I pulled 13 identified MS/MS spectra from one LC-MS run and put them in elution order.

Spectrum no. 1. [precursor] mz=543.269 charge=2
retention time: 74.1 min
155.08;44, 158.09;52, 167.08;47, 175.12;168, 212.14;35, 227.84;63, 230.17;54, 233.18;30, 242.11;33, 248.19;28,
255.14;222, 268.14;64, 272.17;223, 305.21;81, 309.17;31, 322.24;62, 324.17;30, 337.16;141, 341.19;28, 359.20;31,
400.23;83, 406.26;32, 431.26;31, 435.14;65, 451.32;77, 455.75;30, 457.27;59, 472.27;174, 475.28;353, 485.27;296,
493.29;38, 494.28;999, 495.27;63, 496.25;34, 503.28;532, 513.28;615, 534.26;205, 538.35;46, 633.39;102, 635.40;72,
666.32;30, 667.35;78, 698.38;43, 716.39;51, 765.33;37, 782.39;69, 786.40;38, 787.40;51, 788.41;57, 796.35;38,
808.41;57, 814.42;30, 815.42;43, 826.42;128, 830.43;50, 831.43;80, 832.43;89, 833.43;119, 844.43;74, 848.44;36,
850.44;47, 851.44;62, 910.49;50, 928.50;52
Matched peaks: y1 = 175.12, y2 = 272.17, y3 = 359.20, y5 = 513.28, b1 = 406.26, y1-NH3 = 158.09, y2-NH3 = 255.14, y3-H2O = 341.19, y5-H2O = 495.27, y5-NH3 = 496.25, b2-H3PO4 = 475.28, b5-H3PO4 = 716.39, b5-H2O = 796.35, precursor-H3PO4^2 = 494.28, precursor-H2O^2 = 534.26, int. PG = 155.08, int. PGS = 242.11, whole tag = 305.21
Potential peptides:
- (tmtpro)-TS(ph)PGSPR (98%)
Chemical formula: C36[13C]7H74N11[15N]2O17P | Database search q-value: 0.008 | Measured neutral mass: 1084.523 Da

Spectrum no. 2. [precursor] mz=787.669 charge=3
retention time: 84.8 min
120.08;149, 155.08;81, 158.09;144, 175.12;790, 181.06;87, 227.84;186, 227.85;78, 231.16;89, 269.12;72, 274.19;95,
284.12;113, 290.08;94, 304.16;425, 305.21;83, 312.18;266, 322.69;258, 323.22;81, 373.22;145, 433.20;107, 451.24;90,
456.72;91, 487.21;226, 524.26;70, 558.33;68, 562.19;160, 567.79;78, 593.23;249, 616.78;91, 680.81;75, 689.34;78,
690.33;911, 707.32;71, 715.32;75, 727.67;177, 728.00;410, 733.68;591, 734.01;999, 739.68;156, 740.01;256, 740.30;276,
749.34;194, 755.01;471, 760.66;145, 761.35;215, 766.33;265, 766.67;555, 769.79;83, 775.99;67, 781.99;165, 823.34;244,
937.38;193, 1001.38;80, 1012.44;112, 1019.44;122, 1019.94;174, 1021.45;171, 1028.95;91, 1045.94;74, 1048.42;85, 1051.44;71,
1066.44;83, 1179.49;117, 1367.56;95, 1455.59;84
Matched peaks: y1 = 175.12, y2 = 304.16, y3 = 433.20, y4 = 593.23, y5 = 740.30, y7 = 1001.38, b1^2 = 231.16, b8^2 = 616.78, b9^2 = 680.81, y1-NH3 = 158.09, y6-CH4SO = 823.34, y7-CH4SO = 937.38, y9-CH4SO = 1179.49, y11-CH4SO = 1367.56, b2-NH3 = 558.33, b3-H3PO4^2 = 322.69, b4-H3PO4^2 = 373.22, b5-H2O^2 = 456.72, b8-H3PO4^2 = 567.79, precursor-H3PO4^3 = 755.01, precursor-CH4SO^3 = 766.33, precursor-NH3^3 = 781.99, immonium F = 120.08, whole tag = 305.21, precursor-CH4SO^3 13C = 766.67
Potential peptides:
- (tmtpro)-RNS(ph)TSSTNQNM(ox)FC(cam)EER (95%)
Chemical formula: C83[13C]7H147N28[15N]2O38PS2 | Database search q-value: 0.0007 | Source protein: GATOR1 complex protein DEPDC5 (DEPDC5, O75140) | Measured neutral mass: 2359.985 Da

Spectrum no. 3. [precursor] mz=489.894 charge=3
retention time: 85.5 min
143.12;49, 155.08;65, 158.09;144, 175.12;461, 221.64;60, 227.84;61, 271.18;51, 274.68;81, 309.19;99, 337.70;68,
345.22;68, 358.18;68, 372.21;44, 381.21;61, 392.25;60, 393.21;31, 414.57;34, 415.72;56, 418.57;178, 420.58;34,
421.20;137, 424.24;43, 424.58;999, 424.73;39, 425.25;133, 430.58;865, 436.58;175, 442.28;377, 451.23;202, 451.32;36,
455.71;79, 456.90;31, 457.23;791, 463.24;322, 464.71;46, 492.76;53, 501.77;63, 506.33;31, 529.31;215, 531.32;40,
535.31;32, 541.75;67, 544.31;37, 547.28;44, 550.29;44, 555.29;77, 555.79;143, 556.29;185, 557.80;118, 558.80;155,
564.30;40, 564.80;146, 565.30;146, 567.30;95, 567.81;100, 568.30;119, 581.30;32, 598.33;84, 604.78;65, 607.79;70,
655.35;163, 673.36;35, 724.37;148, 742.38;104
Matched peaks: y1 = 175.12, y3 = 345.22, y4 = 442.28, y4^2 = 221.64, y5 = 529.31, b1 = 392.25, b2^2 = 274.68, b3^2 = 358.18, y1-NH3 = 158.09, y2-NH3 = 271.18, y4-NH3 = 425.25, y6-H3PO4 = 598.33, y7-H3PO4 = 655.35, b2-NH3 = 531.32, b3-H3PO4^2 = 309.19, b4-H3PO4^2 = 337.70, b5-H3PO4^2 = 421.20, b6-H3PO4^2 = 464.71, b8-H3PO4^2 = 541.75, precursor-H3PO4^3 = 457.23
Potential peptides:
- (tmtpro)-SRS(ph)GS(ph)SPGLR (85%)
- (tmtpro)-SRS(ph)GSS(ph)PGLR (5%)
Chemical formula: C47[13C]7H97N17[15N]2O24P2 | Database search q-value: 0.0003 | Source protein: Serine/arginine repetitive matrix protein 2 (SRRM2, Q9UQ35) | Measured neutral mass: 1466.660 Da

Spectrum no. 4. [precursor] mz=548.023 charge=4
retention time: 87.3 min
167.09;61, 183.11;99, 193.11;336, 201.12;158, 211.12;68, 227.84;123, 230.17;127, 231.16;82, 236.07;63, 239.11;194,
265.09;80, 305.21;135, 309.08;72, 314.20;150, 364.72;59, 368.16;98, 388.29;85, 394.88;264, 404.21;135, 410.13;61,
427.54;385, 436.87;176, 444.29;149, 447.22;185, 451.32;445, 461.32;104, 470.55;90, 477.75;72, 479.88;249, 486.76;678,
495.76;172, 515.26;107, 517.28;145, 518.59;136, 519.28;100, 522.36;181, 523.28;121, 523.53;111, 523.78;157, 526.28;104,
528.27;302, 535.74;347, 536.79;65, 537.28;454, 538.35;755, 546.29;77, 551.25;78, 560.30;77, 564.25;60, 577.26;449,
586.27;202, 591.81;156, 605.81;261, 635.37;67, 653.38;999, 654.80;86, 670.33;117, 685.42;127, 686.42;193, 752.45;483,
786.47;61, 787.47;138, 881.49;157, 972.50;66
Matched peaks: y1 = 451.32, y2 = 538.35, y3 = 653.38, y4 = 752.45, y5 = 881.49, y7^2 = 560.30, b1 = 461.32, b1^2 = 231.16, b6^2 = 535.74, b7^2 = 586.27, b8^2 = 654.80, b8^3 = 436.87, b9^3 = 479.88, b11^3 = 551.25, y3-H2O = 635.37, b3-H3PO4^2 = 314.20, b4-H3PO4^2 = 364.72, b6-H3PO4 = 972.50, b6-H3PO4^2 = 486.76, b7-H3PO4^2 = 537.28, b7-H2O^2 = 577.26, b8-H3PO4^2 = 605.81, b9-H3PO4^2 = 670.33, precursor-H3PO4^4 = 523.53, int. TH-CO = 211.12, int. TH = 239.11, int. THE = 368.16, whole tag = 305.21, precursor-H3PO4^4 13C = 523.78
Potential peptides:
- (tmtpro)-RPS(ph)TEDTHEVDSK(tmtpro) (95%)
Chemical formula: C76[13C]14H148N21[15N]4O35P | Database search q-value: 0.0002 | Source protein: Transient receptor potential cation channel subfamily M member 7 (TRPM7, Q96QT4) | Measured neutral mass: 2188.063 Da

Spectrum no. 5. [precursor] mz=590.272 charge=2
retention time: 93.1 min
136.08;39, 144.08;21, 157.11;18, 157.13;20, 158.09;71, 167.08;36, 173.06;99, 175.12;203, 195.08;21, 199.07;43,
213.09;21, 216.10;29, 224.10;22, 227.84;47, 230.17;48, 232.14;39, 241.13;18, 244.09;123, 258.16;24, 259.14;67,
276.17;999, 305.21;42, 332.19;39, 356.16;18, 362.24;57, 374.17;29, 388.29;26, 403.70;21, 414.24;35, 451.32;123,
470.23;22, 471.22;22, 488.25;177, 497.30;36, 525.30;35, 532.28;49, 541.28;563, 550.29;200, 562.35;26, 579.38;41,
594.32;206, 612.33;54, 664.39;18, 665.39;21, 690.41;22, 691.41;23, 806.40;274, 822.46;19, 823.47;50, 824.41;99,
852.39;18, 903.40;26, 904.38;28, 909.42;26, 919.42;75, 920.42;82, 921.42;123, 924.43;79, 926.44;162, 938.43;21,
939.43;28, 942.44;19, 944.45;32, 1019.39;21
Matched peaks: y1 = 175.12, y2 = 276.17, y4 = 488.25, b1 = 362.24, b2 = 525.30, b5 = 904.38, y1-H2O = 157.11, y1-NH3 = 158.09, y2-H2O = 258.16, y2-NH3 = 259.14, y3-NH3 = 374.17, y4-H2O = 470.23, y4-NH3 = 471.22, b3-H3PO4 = 594.32, b5-H3PO4 = 806.40, a2 = 497.30, precursor-H3PO4^2 = 541.28, int. PD = 213.09, immonium Y = 136.08, whole tag = 305.21
Potential peptides:
- (tmtpro)-GYS(ph)PDTR (99%)
Chemical formula: C41[13C]7H76N11[15N]2O19P | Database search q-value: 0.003 | Source protein: Tight junction protein ZO-3 (TJP3, O95049) | Measured neutral mass: 1178.529 Da

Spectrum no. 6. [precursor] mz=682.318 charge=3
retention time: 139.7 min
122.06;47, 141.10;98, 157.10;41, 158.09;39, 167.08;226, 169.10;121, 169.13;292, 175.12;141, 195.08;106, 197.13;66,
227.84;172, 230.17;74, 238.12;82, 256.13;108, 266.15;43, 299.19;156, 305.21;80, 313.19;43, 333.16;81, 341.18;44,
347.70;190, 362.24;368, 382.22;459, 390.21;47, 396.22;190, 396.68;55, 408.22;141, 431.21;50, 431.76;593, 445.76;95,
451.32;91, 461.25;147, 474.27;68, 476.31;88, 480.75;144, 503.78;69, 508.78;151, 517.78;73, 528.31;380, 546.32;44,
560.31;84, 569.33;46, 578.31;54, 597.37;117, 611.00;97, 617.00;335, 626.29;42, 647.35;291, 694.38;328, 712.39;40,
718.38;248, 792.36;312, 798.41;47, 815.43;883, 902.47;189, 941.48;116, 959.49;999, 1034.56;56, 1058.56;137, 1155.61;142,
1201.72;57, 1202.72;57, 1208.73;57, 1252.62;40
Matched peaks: y1 = 175.12, y3 = 390.21, y4 = 461.25, y5 = 560.31, y6 = 647.35, y7 = 718.38, y8 = 815.43, y8^2 = 408.22, y9 = 902.47, y10 = 959.49, y11 = 1058.56, y12 = 1155.61, y12^2 = 578.31, b1 = 362.24, b3 = 626.29, y1-NH3 = 158.09, y8-NH3 = 798.41, y10-H2O = 941.48, b3-H3PO4 = 528.31, b5-H3PO4 = 792.36, int. PA-CO = 141.10, int. VG = 157.10, int. PA = 169.10, int. PV-CO = 169.13, int. PV = 197.13, int. SPA-H2O = 238.12, int. SPA = 256.13, int. PVGS = 341.18, whole tag = 305.21
Potential peptides:
- (tmtpro)-GPS(ph)PS(ph)PVGSPASVAQSR (99%)
Chemical formula: C74[13C]7H136N22[15N]2O33P2 | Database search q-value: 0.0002 | Source protein: AT-rich interactive domain-containing protein 1A (ARID1A, O14497) | Measured neutral mass: 2043.932 Da

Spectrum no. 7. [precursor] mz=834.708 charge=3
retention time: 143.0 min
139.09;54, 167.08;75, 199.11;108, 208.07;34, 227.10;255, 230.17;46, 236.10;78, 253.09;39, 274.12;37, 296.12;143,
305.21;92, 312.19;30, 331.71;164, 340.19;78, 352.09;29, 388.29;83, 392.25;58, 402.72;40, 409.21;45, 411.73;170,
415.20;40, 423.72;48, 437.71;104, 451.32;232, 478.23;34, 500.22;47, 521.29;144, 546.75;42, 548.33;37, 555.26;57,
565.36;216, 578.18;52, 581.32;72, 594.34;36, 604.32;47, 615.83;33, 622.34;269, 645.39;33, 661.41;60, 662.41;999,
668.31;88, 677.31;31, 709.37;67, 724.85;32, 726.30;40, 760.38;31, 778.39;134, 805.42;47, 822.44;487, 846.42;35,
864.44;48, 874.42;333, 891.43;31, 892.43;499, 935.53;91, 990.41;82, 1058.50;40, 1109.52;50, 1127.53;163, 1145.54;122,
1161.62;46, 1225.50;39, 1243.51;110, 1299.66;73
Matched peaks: y1 = 451.32, y2 = 565.36, y3 = 662.41, y3^2 = 331.71, y4 = 822.44, y4^2 = 411.73, y5 = 935.53, y7 = 1161.62, y7^2 = 581.32, b1 = 392.25, b2 = 521.29, b3 = 622.34, b4 = 709.37, b6 = 990.41, y2-NH3 = 548.33, y3-NH3 = 645.39, y4-NH3 = 805.42, y8-H3PO4^2 = 615.83, b3-H2O = 604.32, b5-H3PO4 = 778.39, b6-H3PO4 = 892.43, b9-H3PO4 = 1243.51, a3 = 594.34, int. PE-CO = 199.11, int. PE = 227.10, int. IC(cam) = 274.12, int. PEI = 340.19, int. PSS(ph) = 352.09, int. PEIC(cam) = 500.22, int. PSS(ph)PE = 578.18, whole tag = 305.21
Potential peptides:
- (tmtpro)-SETSS(ph)NPSS(ph)PEIC(cam)PNK(tmtpro) (90%)
- (tmtpro)-SETSS(ph)NPS(ph)SPEIC(cam)PNK(tmtpro) (5%)
Chemical formula: C85[13C]14H164N22[15N]4O42P2S | Source protein: Rap1 GTPase-activating protein 2 (RAP1GAP2, Q684P5) | Measured neutral mass: 2501.102 Da

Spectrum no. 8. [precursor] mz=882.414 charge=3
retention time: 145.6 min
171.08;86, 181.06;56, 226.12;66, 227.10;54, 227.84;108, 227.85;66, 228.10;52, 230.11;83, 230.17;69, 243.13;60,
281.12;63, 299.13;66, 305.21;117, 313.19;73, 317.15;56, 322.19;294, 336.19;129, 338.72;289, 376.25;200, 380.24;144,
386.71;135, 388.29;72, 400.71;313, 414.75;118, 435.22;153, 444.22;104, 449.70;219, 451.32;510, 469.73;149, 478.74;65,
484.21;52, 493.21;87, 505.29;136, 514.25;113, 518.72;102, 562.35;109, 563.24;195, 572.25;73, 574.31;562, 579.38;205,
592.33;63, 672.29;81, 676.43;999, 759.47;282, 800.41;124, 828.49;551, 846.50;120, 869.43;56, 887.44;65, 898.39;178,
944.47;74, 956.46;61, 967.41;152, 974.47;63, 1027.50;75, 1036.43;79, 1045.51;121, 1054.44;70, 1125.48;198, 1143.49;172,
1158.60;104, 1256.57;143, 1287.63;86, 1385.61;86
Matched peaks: y1 = 451.32, y2 = 579.38, y3 = 676.43, y3^2 = 338.72, y5 = 944.47, b1 = 376.25, b2 = 505.29, b3 = 672.29, b5 = 898.39, b8 = 1143.49, b9 = 1256.57, b10 = 1385.61, y2-NH3 = 562.35, y4-H3PO4 = 759.47, y4-H3PO4^2 = 380.24, y5-H3PO4 = 846.50, b3-H3PO4 = 574.31, b5-H3PO4 = 800.41, b6-H3PO4 = 887.44, b6-H2O = 967.41, b7-H3PO4 = 974.47, b7-H2O = 1054.44, b8-H3PO4 = 1045.51, b8-H2O = 1125.48, b9-H3PO4 = 1158.60, b10-H3PO4 = 1287.63, int. PQ = 226.12, int. PE = 227.10, int. TQ = 230.11, int. IE = 243.13, int. STQ-H2O = 299.13, int. STQ = 317.15, whole tag = 305.21
Potential peptides:
- (tmtpro)-AES(ph)PESSAIESTQST(ph)PQK(tmtpro) (95%)
Chemical formula: C92[13C]14H177N23[15N]4O46P2 | Source protein: Sister chromatid cohesion protein PDS5 homolog B (PDS5B, Q9NTI5) | Measured neutral mass: 2644.220 Da

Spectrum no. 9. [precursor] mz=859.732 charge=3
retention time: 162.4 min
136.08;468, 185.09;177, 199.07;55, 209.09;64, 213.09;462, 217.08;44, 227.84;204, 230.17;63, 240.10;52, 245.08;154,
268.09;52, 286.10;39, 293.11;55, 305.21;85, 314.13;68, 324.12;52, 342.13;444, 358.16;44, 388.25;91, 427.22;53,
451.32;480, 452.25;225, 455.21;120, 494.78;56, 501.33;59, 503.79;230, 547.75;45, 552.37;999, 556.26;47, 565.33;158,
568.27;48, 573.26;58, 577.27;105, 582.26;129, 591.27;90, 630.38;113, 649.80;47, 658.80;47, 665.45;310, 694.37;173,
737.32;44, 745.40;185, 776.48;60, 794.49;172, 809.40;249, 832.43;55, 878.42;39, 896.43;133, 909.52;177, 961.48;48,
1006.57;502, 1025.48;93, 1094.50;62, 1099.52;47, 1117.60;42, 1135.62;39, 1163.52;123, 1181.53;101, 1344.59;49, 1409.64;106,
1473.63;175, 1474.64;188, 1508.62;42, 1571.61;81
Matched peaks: y1 = 451.32, y2 = 552.37, y3 = 665.45, y4 = 794.49, y5 = 909.52, y6 = 1006.57, y6^2 = 503.79, y7 = 1135.62, b1 = 452.25, b2 = 565.33, b3 = 694.37, b4 = 809.40, b5 = 896.43, b6 = 1025.48, b10 = 1571.61, y4-H2O = 776.48, y6-H2O^2 = 494.78, y7-H2O = 1117.60, b2-CH4SO = 501.33, b3-CH4SO = 630.38, b4-CH4SO = 745.40, b5-CH4SO = 832.43, b5-H2O = 878.42, b6-CH4SO = 961.48, b7-H3PO4 = 1094.50, b8-H3PO4 = 1181.53, b9-H3PO4 = 1344.59, b10-H3PO4 = 1473.63, int. PD-CO = 185.09, int. SE-H2O = 199.07, int. PD = 213.09, int. SE = 217.08, int. ED = 245.08, int. YE = 293.11, int. EPD-H2O = 324.12, int. EPD = 342.13, int. LED = 358.16, int. PDEL = 455.21, int. PDELT = 556.26, immonium Y = 136.08, whole tag = 305.21, b10-H3PO4 13C = 1474.64
Potential peptides:
- (tmtpro)-M(ox)LEDSES(ph)SYEPDELTK(tmtpro) (95%)
Chemical formula: C94[13C]14H172N19[15N]4O44PS | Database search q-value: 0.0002 | Source protein: Neogenin (NEO1, Q92859) | Measured neutral mass: 2576.174 Da

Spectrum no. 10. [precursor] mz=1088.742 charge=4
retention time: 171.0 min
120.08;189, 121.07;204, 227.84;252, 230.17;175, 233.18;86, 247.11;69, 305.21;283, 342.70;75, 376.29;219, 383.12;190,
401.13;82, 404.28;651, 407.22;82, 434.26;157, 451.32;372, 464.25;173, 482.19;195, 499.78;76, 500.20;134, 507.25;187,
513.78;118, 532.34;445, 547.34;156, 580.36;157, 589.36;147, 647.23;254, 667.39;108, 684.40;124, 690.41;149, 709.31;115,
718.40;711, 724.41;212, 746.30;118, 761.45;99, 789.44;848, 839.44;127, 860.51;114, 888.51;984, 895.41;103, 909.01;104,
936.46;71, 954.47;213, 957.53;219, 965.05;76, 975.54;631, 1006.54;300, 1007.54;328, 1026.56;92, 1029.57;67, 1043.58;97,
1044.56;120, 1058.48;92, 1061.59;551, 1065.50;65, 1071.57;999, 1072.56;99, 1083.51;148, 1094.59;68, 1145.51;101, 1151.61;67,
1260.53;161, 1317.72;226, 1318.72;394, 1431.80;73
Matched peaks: y1 = 451.32, y2 = 580.36, y3 = 667.39, y4 = 724.41, y5 = 839.44, y6 = 954.47, y7 = 1083.51, b1 = 434.26, b2 = 547.34, b3 = 684.40, b3^2 = 342.70, b4^2 = 407.22, b5^2 = 464.25, b6 = 1026.56, b6^2 = 513.78, b11^2 = 965.05, b12^2 = 1029.57, y6-H2O = 936.46, y7-H2O = 1065.50, immonium F = 120.08, whole tag = 305.21
Potential peptides:
- (tmtpro)-ELHENVLDK(tmtpro)ELEENDS(ph)ENS(ph)EFEDDGSEK(tmtpro) (99%)
Chemical formula: C158[13C]21H280N38[15N]6O76P2 | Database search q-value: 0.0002 | Source protein: 17S U2 SnRNP complex component HTATSF1 (HTATSF1, O43719) | Measured neutral mass: 4350.939 Da

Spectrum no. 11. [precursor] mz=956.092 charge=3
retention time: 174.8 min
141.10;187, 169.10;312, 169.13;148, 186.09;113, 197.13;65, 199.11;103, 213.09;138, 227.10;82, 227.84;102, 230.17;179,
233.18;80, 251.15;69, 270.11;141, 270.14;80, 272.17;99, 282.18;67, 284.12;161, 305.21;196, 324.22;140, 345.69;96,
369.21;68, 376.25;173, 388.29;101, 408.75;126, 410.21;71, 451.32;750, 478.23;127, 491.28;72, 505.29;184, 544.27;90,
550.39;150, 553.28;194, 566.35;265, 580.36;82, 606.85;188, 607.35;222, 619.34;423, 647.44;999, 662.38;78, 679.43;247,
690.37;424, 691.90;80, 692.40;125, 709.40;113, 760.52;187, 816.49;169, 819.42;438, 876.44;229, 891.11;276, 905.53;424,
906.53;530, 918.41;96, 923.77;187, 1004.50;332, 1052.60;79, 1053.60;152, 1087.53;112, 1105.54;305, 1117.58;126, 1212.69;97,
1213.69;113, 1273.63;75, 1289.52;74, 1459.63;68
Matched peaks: y1 = 451.32, y2 = 566.35, y3 = 679.43, y4 = 816.49, y4^2 = 408.75, y8 = 1212.69, y8^2 = 606.85, y10^2 = 691.90, b2 = 491.28, b7-H3PO4 = 918.41, whole tag = 305.21, y8^2 13C = 607.35, y10^2 13C = 692.40, y8 13C = 1213.69
Potential peptides:
- (tmtpro)-GEGGS(ph)EDGS(ph)EDGLPEGIHLDK(tmtpro) (90%)
Chemical formula: C101[13C]14H184N26[15N]4O50P2 | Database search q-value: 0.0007 | Source protein: Zinc finger protein 217 (ZNF217, O75362) | Measured neutral mass: 2865.254 Da

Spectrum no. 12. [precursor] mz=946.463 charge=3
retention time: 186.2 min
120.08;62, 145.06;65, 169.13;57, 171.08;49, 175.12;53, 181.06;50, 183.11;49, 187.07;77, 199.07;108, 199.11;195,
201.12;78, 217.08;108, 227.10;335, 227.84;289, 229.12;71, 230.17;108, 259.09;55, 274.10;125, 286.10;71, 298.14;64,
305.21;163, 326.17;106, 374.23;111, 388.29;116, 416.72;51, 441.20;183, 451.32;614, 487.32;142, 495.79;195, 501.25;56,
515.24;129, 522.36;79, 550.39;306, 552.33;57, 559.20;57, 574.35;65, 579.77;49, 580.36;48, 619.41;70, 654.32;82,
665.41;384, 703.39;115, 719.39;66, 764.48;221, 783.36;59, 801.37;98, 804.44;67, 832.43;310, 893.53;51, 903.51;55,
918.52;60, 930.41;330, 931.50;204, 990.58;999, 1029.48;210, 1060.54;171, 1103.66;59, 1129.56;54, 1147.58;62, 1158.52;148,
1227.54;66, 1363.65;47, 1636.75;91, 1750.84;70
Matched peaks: y1 = 451.32, y2 = 550.39, y3 = 665.41, y4 = 764.48, y5 = 893.53, y6 = 990.58, y6^2 = 495.79, y7 = 1103.66, y7^2 = 552.33, b4 = 801.37, b5 = 930.41, b6 = 1029.48, b7 = 1158.52, y4-NH3^2 = 374.23, b2-H3PO4 = 487.32, b3-H3PO4 = 574.35, b3-H2O = 654.32, b4-H3PO4 = 703.39, b4-H2O = 783.36, b5-H3PO4 = 832.43, b6-H3PO4 = 931.50, b7-H3PO4 = 1060.54, b8-H3PO4 = 1147.58, b8-H2O = 1227.54, b10-H3PO4 = 1363.65, b13-H3PO4 = 1636.75, int. SG = 145.06, int. LS-H2O = 183.11, int. GE = 187.07, int. SE-H2O = 199.07, int. PE-CO = 199.11, int. LS = 201.12, int. SE = 217.08, int. PE = 227.10, int. EV = 229.12, int. EE = 259.09, int. ESG = 274.10, int. PEV = 326.17, int. PEVD = 441.20, whole tag = 305.21
Potential peptides:
- (tmtpro)-S(ph)LSEEVESSESGELPEVDVK(tmtpro) (99%)
Chemical formula: C105[13C]14H196N23[15N]4O49P | Source protein: A-kinase anchor protein 11 (AKAP11, Q9UKA4) | Measured neutral mass: 2836.367 Da

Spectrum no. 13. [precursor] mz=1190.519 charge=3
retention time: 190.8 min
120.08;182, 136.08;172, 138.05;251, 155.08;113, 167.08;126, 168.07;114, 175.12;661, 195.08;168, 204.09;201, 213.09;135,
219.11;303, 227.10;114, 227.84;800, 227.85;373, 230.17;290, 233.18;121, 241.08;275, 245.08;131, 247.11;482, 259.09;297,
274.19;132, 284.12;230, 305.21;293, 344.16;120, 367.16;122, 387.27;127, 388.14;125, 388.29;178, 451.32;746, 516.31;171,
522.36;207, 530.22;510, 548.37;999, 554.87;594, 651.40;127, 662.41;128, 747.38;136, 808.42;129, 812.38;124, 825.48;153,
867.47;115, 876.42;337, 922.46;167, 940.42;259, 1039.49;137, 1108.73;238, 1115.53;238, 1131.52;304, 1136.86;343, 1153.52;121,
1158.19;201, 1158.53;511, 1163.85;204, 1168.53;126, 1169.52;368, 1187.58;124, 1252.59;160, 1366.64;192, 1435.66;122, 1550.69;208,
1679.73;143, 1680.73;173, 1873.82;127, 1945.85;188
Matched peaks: y1 = 175.12, y2 = 274.19, y3 = 387.27, y4 = 516.31, y6 = 808.42, y7 = 922.46, y10 = 1252.59, y11 = 1366.64, b5 = 940.42, b6 = 1039.49, b7 = 1168.53, y12-H3PO4 = 1435.66, y13-H3PO4 = 1550.69, y14-H3PO4 = 1679.73, y16-H3PO4 = 1873.82, b4-CH4SO = 747.38, b5-CH4SO = 876.42, immonium Y = 136.08, whole tag = 305.21, y14-H3PO4 13C = 1680.73
Potential peptides:
- (tmtpro)-M(ox)TEEEVEM(ox)LVAGHEDS(ph)NGC(cam)INYEELVR (99%)
Chemical formula: C138[13C]7H231N36[15N]2O58PS3 | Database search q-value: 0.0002 | Source protein: Isoform Smooth muscle of Myosin light polypeptide 6 (MYL6, P60660-2) | Measured neutral mass: 3568.535 Da

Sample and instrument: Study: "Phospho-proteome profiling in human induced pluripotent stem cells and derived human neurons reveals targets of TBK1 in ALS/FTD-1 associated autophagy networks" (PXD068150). The sample was taken from Homo sapiens. Cell pellets lysed in guanidine HCl, reduced, alkylated, LysC/trypsin digested, TMTpro 18-plex labelled and pooled; TiO2 phosphopeptide enrichment with flow-through kept; high-pH reversed-phase fractionation; Orbitrap LC-MS/MS with HCD MS2. Recorded for this sample: method: TMTpro 18-plex, Orbitrap HCD MS2. The protease used was trypsin. Fragmentation used: HCD.